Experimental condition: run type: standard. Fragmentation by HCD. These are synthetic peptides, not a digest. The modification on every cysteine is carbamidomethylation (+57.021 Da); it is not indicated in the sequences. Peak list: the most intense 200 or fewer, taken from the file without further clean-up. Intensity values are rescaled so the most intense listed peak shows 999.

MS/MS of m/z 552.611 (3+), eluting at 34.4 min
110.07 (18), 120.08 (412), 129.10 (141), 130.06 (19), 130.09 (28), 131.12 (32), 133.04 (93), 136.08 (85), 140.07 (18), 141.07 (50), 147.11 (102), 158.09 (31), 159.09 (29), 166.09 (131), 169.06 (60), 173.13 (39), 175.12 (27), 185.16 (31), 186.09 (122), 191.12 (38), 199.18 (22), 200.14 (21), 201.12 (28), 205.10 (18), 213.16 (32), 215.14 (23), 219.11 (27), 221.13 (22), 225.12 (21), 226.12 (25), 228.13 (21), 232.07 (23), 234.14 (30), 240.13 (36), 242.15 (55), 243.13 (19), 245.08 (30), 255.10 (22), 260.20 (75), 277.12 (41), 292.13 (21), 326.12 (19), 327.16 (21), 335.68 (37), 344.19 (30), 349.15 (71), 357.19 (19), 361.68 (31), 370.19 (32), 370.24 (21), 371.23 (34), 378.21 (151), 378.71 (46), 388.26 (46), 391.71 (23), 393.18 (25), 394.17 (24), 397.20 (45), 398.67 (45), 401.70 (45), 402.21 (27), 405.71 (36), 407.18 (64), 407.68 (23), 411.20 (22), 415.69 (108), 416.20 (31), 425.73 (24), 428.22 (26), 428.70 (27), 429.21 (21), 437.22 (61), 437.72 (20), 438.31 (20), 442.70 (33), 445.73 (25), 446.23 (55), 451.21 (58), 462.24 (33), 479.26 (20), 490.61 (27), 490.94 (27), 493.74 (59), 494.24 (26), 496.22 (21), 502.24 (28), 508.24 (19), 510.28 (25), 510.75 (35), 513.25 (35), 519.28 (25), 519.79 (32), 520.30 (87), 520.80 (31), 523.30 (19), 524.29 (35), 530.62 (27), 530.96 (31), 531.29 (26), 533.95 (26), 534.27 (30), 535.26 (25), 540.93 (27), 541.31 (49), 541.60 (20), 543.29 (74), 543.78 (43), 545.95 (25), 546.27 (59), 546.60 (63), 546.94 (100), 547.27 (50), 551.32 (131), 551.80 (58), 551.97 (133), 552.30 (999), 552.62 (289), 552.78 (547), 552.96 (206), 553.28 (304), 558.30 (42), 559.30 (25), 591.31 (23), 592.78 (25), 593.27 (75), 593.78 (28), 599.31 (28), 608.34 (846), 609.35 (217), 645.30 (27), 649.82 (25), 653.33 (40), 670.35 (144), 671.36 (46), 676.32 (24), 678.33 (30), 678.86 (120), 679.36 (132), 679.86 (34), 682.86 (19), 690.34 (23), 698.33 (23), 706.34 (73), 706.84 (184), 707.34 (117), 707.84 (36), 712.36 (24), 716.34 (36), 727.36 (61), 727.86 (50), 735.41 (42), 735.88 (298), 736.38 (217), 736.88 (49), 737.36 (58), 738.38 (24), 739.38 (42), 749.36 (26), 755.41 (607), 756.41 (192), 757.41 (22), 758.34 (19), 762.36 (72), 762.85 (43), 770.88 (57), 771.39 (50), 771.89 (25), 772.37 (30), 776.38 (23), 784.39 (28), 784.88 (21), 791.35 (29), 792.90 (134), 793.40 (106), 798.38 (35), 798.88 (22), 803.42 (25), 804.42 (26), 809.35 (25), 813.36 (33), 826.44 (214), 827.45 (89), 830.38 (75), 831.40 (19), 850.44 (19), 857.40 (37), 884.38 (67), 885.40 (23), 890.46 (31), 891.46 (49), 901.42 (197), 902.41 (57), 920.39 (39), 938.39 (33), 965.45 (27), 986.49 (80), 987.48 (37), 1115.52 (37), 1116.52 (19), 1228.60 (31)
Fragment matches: 608.34 -> y5; 755.41 -> y6; 120.08 -> immonium F; 735.88 -> y12 2+; 736.38 -> y12 2+ isotope; 609.35 -> y5 isotope; 826.44 -> y7; 901.42 -> b8; 756.41 -> y6 isotope; 378.21 -> y6 2+; 670.35 -> b6; 129.10 -> y1-H2O; 792.90 -> y13 2+; 679.36 -> y11 2+ isotope; 186.09 -> b2; 678.86 -> y11 2+; 415.69 -> b7 2+; 793.40 -> y13 2+ isotope; 147.11 -> y1; 546.94 -> prec-NH3 3+; 133.04 -> immonium C(cam); 827.45 -> y7 isotope; 136.08 -> immonium Y; 986.49 -> y8; 830.38 -> b7; 260.20 -> y2; 349.15 -> int(GYQ); 884.38 -> b8-NH3; 407.18 -> b7-NH3 2+; 727.36 -> y12-NH3 2+; 169.06 -> b2-NH3; 493.74 -> y8 2+; 451.21 -> b8 2+; 242.15 -> int(QL); 727.86 -> y12-NH3 2+ isotope; 547.27 -> prec-NH3 3+ isotope; 541.31 -> b5; 736.88 -> y12 2+ 2nd isotope; 388.26 -> y3; 378.71 -> y6 2+ isotope; 671.36 -> b6 isotope; 653.33 -> b6-NH3; 191.12 -> int(AF-CO); 335.68 -> b6 2+; 1115.52 -> y9; 524.29 -> b5-NH3; 371.23 -> y3-NH3; 679.86 -> y11 2+ 2nd isotope; 813.36 -> b7-NH3; 442.70 -> b8-NH3 2+; 462.24 -> int(GYQL); 416.20 -> b7 2+ isotope; 158.09 -> a2; 1228.60 -> y10; 784.39 -> y13-NH3 2+; 130.09 -> y1-NH3; 219.11 -> int(AF); 428.22 -> b4; 494.24 -> y8 2+ isotope; 738.38 -> y6-NH3; 215.14 -> int(LE-CO); 232.07 -> int(CA); 407.68 -> b7-NH3 2+ isotope; 591.31 -> y5-NH3; 411.20 -> b4-NH3; 327.16 -> b6-NH3 2+; 292.13 -> int(YQ); 370.24 -> y3-H2O; 225.12 -> int(LE-H2O); 243.13 -> int(LE); 357.19 -> int(NNK); 1116.52 -> y9 isotope; 523.30 -> b5-H2O; 205.10 -> int(FG)
Peptide: ANNKLECAFGYQLK
Reliability: 99%
Molecular formula: C73H114N20O22S; Monoisotopic mass: 1654.8137 Da; Backbone bonds with an ion: 12 of 13; Neutral mass: 1654.811 Da; Order taken from the database: G10-Y11